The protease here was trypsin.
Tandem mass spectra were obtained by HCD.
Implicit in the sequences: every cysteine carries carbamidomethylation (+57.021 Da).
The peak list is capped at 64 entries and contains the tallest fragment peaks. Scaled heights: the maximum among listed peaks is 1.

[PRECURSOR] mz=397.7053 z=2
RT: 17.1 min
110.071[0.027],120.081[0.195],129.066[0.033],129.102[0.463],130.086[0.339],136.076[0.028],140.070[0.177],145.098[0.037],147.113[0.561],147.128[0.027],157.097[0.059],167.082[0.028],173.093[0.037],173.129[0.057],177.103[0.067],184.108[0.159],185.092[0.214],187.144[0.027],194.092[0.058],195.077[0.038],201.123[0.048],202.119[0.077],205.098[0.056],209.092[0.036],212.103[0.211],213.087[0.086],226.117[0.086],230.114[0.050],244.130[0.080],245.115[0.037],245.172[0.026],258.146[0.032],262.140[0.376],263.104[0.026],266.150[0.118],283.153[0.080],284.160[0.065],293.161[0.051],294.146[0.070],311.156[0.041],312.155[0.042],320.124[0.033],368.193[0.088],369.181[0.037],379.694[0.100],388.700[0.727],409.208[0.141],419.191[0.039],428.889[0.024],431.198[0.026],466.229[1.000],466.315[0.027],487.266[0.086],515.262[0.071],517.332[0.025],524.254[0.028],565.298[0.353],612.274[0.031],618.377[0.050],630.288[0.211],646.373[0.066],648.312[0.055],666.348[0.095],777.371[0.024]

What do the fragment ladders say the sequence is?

The precursor at m/z 397.7053, charge 2+, has a neutral mass of 793.396 Da.

y ladder from the C-terminus, baseline water + proton = 19.018:
y1 147.113: +128.095 = K
y2 262.140: +115.027 = D
y3 409.208: +147.068 = F
y4 466.229: +57.021 = G
y5 565.298: +99.069 = V
y6 666.348: +101.050 = T
Gap between the last y ion and the whole peptide (MH+): 128.06 = Q

For the matched peptide, QTVGFDK, the calculated mass is 793.397 Da.

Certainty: 99%
Fragment annotation: 120.081 [F immonium], 129.102 [y1-H2O], 130.086 [y1-NH3], 147.113 [y1], 157.097 [int. VG], 173.129 [int. TV-CO], 177.103 [int. GF-CO], 201.123 [int. TV], 202.119 [a2], 205.098 [int. GF], 212.103 [b2-H2O], 213.087 [b2-NH3], 230.114 [b2], 244.130 [y2-H2O], 245.115 [y2-NH3], 258.146 [int. TVG], 262.140 [y2], 263.104 [int. FD], 283.153 [y5++], 312.155 [b3-NH3], 320.124 [int. GFD], 368.193 [b4-H2O], 369.181 [b4-NH3], 388.700 [parent-H2O++], 409.208 [y3], 419.191 [int. VGFD], 466.229 [y4], 515.262 [b5-H2O], 565.298 [y5], 630.288 [b6-H2O], 666.348 [y6]